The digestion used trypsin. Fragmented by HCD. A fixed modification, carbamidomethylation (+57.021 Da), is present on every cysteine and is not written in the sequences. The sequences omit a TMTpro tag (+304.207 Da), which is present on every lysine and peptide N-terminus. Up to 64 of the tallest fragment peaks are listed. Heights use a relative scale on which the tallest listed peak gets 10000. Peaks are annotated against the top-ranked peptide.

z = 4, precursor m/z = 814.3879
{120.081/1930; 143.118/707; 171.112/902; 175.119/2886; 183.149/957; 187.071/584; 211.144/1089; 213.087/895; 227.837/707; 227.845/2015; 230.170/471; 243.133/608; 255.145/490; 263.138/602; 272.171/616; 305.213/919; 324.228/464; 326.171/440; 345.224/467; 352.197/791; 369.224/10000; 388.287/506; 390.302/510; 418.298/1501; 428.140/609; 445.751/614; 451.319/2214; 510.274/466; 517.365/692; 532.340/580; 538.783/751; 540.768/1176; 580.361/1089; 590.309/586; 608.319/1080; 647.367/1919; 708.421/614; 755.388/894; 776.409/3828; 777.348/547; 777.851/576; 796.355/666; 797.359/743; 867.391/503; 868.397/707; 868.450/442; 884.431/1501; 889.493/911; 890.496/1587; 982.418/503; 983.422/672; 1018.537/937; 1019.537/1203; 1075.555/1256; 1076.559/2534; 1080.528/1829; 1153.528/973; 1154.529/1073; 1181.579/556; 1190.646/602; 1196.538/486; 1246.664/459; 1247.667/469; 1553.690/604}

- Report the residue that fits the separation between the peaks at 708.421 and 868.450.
  Observed difference: 160.029. Matching residue: cysteine (C) with carbamidomethylation. Residue mass: 160.031.

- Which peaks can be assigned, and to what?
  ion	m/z
y1	451.319
Imm-F	120.081
y6	1080.528
b5	884.431
y6^2+	540.768
y2	580.361
b3	608.319
intact tag	305.213
b4	755.388
y3	708.421
b11-H3PO4	1553.690
b3-H2O	590.309
y7	1181.579
b8-H3PO4	1196.538
int(PLI)	324.228
y4	868.450
int(DPL)	326.171

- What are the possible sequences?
  ESSFEES[+79.9663]NIEDPLIVTPDCQEK
Probability: 98%

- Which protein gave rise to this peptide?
  Serine/threonine-protein kinase greatwall (MASTL, Q96GX5), residues 596 to 617.